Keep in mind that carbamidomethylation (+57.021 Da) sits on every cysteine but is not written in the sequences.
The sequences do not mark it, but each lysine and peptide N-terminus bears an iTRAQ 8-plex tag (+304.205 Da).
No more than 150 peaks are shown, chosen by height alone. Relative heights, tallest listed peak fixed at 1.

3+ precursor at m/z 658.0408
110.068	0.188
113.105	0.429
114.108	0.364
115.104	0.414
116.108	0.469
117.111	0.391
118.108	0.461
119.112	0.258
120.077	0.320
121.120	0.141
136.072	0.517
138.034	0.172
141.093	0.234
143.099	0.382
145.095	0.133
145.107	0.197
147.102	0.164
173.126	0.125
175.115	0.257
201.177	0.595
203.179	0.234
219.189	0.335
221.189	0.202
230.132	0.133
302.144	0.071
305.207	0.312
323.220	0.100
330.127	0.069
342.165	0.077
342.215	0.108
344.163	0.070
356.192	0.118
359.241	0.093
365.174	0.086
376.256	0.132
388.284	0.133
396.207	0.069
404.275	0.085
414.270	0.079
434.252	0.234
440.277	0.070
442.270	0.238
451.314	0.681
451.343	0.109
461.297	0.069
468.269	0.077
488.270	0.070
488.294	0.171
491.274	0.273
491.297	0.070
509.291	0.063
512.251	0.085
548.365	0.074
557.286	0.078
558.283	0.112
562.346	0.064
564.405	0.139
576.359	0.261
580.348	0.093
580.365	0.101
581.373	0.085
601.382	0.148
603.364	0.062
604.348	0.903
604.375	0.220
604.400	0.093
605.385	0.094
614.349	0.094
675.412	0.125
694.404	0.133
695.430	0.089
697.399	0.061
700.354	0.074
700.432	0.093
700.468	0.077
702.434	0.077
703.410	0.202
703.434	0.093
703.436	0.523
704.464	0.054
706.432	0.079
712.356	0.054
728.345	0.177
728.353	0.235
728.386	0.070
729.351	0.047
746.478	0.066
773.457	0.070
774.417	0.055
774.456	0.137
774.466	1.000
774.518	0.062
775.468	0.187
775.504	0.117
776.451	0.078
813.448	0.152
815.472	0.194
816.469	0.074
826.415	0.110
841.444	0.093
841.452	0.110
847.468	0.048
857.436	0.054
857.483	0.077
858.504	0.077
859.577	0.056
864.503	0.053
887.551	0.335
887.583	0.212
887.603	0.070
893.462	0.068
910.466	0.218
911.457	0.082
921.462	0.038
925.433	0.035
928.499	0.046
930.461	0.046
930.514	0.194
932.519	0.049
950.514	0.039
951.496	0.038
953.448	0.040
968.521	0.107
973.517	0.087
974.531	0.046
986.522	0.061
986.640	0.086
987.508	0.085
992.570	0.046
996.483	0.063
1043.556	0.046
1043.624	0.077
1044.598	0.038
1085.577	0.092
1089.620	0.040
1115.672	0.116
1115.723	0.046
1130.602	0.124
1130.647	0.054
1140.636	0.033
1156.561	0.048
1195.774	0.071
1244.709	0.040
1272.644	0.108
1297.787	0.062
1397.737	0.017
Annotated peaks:
451.314 → y1
580.365 → y2
694.404 → y3
857.483 → y4
986.522 → y5
1085.577 → y6
434.252 → b1
491.274 → b2
703.434 → b4
774.466 → b5
887.551 → b6
1115.672 → b8
562.346 → y2-H2O
576.359 → a3
113.105 → reporter
114.108 → reporter
115.104 → reporter
116.108 → reporter
117.111 → reporter
118.108 → reporter
119.112 → reporter
121.120 → reporter
775.468 → b5 isotope
Top hit: EGLVALVEYNEK
Match probability: 99%
Next best: none found
Molecular formula: C75[13C]14H146N20[15N]2O27
Calculated mass: 1971.1138 Da
Mass error: -6.7 ppm
Share of listed intensity explained: 30%
Backbone bonds with an ion: 10 of 11
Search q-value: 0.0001

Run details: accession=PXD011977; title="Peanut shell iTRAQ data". The sample was sourced from Arachis hypogaea. Sample details: run type: fraction series; material: shell; extract: high-pH reversed-phase peptide fraction; itraq channels: mixed treatment conditions. The digest was prepared with trypsin. The spectra were recorded on TripleTOF 5600.